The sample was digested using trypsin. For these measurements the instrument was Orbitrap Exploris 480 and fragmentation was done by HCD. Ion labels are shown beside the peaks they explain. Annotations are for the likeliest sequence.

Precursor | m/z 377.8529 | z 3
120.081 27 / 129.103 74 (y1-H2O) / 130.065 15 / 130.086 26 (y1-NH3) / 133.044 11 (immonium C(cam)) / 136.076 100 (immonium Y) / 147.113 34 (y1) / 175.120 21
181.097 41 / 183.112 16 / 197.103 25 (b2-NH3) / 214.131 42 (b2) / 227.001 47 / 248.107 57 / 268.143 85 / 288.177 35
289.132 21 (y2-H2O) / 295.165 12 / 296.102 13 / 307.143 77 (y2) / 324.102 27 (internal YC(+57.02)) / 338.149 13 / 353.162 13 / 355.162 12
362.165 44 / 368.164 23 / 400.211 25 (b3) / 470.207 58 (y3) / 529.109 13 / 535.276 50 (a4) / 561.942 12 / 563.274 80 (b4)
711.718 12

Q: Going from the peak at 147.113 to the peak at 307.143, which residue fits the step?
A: The separation is 160.030, consistent with cysteine (C) with carbamidomethylation at residue mass 160.031.

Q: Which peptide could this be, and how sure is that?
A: GRWYVYC(+57.02)K, 0.99

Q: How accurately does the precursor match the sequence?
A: From the calculated m/z, 377.8517, an error of +3.3 ppm follows.

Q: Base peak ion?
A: That peak, m/z 136.076, is immonium Y: the immonium ion of tyrosine.